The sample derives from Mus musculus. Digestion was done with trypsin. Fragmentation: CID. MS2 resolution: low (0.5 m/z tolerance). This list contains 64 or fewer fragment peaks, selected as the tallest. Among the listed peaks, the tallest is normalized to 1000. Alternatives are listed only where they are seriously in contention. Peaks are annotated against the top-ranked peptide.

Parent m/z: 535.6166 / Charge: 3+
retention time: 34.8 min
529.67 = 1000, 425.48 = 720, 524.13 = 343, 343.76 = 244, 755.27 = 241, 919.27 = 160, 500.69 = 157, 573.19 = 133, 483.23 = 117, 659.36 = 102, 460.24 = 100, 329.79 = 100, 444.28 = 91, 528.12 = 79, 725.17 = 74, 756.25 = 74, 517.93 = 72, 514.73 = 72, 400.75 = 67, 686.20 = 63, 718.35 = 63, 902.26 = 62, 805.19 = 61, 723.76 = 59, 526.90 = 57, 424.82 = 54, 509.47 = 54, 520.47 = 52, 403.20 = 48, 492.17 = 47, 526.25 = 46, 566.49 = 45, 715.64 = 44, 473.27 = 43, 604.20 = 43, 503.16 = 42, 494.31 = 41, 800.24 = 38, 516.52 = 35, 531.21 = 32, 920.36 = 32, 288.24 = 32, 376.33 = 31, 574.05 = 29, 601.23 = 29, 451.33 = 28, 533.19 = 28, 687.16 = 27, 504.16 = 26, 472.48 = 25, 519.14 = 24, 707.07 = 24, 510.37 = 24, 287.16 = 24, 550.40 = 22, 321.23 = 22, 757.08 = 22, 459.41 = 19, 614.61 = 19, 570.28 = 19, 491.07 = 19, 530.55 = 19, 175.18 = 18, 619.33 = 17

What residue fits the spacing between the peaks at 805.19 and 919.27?
Gap: 114.08 | Match: asparagine (N) | Residue mass: 114.04

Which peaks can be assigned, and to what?
* 533.19 = y_4
* 604.20 = y_5
* 718.35 = y_6
* 805.19 = y_7
* 403.20 = y_7^2+
* 919.27 = y_8
* 460.24 = y_8^2+
* 573.19 = b_3
* 686.20 = b_4
* 343.76 = b_4^2+
* 800.24 = b_5
* 444.28 = b_6^2+
* 659.36 = b_10^2+
* 529.67 = precursor-H2O^3+
* 574.05 = b_3 iso1
* 687.16 = b_4 iso1
* 920.36 = y_8 iso1

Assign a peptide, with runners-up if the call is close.
[+229.1629]-TQNINSNANMLR
ID confidence: 0.99
Alternatives: none

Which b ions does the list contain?
b3, b4, b5, b6 and b10.